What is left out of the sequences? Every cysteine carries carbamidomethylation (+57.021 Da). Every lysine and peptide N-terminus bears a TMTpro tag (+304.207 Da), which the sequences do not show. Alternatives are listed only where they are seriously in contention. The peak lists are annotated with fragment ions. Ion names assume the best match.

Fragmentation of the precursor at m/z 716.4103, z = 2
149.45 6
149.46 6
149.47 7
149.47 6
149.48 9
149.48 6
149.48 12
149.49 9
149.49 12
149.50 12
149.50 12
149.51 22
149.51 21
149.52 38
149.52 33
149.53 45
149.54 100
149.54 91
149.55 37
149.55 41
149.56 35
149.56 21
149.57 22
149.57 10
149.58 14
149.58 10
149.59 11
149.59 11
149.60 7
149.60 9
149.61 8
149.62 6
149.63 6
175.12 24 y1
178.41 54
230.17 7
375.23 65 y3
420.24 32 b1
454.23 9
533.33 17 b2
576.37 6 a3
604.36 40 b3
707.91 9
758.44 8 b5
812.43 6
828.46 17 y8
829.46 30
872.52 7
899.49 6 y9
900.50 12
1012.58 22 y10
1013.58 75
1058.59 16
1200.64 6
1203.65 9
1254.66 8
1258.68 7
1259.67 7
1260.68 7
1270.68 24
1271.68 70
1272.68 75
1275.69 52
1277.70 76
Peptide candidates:
1. DLAPGIADSLR 99%
Mods: only the fixed ones | Formula: C56[13C]7H107N15[15N]2O20 | Theoretical neutral mass: 1430.8054 Da | Explained intensity: 16% | Bonds covered: 6 of 10 | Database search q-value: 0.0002 | Protein match: DNA-directed RNA polymerase I subunit RPA2 (POLR1B, Q9H9Y6) | Measured neutral mass: 1430.806 Da | Residues the ladder does not order: P4-G5, I6-D8, S9-L10

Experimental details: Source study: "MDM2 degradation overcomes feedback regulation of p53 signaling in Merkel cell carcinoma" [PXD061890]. The sample under study is from Homo sapiens. Protease for the digest: trypsin. Recorded with HCD fragmentation (instrument: Orbitrap Fusion Lumos).